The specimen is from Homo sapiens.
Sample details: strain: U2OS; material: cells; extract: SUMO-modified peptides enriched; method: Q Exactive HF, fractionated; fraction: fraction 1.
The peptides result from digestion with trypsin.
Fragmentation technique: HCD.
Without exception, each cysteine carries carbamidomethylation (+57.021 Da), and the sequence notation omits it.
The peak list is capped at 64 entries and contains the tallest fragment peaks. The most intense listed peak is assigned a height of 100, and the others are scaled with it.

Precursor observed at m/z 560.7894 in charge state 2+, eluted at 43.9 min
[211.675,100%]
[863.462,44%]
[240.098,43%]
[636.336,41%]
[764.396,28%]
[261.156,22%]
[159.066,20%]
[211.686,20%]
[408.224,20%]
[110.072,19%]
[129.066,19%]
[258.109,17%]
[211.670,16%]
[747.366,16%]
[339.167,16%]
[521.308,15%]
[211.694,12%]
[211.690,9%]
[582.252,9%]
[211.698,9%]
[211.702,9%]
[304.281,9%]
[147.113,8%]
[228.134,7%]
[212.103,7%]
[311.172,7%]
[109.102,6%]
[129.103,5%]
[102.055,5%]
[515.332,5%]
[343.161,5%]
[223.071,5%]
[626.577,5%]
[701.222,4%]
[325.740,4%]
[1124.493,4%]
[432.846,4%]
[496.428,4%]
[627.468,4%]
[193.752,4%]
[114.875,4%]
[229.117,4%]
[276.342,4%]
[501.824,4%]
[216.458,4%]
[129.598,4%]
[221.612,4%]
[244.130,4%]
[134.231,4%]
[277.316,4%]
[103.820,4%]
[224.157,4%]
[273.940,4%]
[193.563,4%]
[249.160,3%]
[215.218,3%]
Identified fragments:
a1	102.06
y1-H2O	129.10
y1	147.11
internal-QV	228.13
internal-DL	229.12
b2-H2O	240.10
y2-NH3	244.13
b2	258.11
y2	261.16
b3-H2O	339.17
internal-VQD	343.16
y3	408.22
y4	521.31
b5-H2O	582.25
y5	636.34
y6-NH3	747.37
y6	764.40
y7	863.46
Candidates:
- EQVQDLFNK | firm, 99%
Mods: none | Mass error: +7.3 ppm | Bonds covered: 7 of 8 | Protein match: General transcription factor II-I repeat domain-containing protein 1 (GTF2IRD1, Q9UHL9) | Taxon: Homo sapiens | Precursor neutral mass: 1119.564 Da | Order not shown by the fragments: E1-Q2